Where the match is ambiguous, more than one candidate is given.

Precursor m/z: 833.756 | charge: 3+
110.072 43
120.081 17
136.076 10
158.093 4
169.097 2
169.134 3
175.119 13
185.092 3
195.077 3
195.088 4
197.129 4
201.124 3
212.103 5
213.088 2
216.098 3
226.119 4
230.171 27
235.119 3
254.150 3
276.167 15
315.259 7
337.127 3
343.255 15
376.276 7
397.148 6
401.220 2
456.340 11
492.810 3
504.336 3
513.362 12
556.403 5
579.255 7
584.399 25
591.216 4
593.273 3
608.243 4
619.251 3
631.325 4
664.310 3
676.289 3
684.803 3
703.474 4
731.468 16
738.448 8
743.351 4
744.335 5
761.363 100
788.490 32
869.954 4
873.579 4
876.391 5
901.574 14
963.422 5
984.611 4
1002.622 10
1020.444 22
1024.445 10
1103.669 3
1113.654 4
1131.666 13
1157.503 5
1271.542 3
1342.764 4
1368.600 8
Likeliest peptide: [TMT6plex]-LIGAFGLTEPNHGSDPAGMETR - 99%
Formula: C105[13C]4H172N29[15N]O35S | Explained intensity: 87% | Cleavages seen: 19 of 21 | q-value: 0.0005 | Taxon: Drosophila melanogaster | Observed mass: 2498.246 Da | Residues whose order the peaks leave open: G18-E20
Peak annotations:
* 175.12 = y1 +R
* 276.17 = y2 +T
* 593.27 = y5 +GME
* 664.31 = y6 +A
* 761.36 = y7 +P
* 876.39 = y8 +D
* 963.42 = y9 +S
* 1020.44 = y10 +G
* 1157.50 = y11 +H
* 579.26 = y11(2+)
* 1271.54 = y12 +N
* 1368.60 = y13 +P
* 684.80 = y13(2+)
* 343.26 = b1 +[TMT6plex]-L
* 456.34 = b2 +I
* 513.36 = b3 +G
* 584.40 = b4 +A
* 731.47 = b5 +F
* 788.49 = b6 +G
* 901.57 = b7 +L
* 1002.62 = b8 +T
* 1131.67 = b9 +E
* 1342.76 = b11 +PN
* 869.95 = b15(2+)
* 158.09 = y1-NH3
* 743.35 = y7-H2O
* 744.34 = y7-NH3
* 676.29 = y13-NH3(2+)
* 984.61 = b8-H2O
* 1113.65 = b9-H2O
* 315.26 = a1
* 556.40 = a4
* 703.47 = a5
* 873.58 = a7
* 1103.67 = a9
* 169.10 = int(PA)
* 185.09 = int(DP-CO)
* 195.09 = int(HG)
* 212.10 = int(PN)
* 213.09 = int(DP)
* 226.12 = int(PAG)
* 397.15 = int(HGSD)
* 608.24 = int(PNHGSD)
* 110.07 = Imm-H
* 120.08 = Imm-F
* 230.17 = cleaved tag

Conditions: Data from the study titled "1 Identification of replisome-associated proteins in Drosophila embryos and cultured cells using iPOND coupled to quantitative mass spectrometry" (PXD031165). Organism of origin: Drosophila melanogaster. Recorded for this sample: extract: iPOND streptavidin pull-down of EdU-labelled nascent chromatin; multiplexed conditions: EdU pulse and thymidine chase replicates. Proteolytic enzyme: trypsin. The fragmentation method was HCD.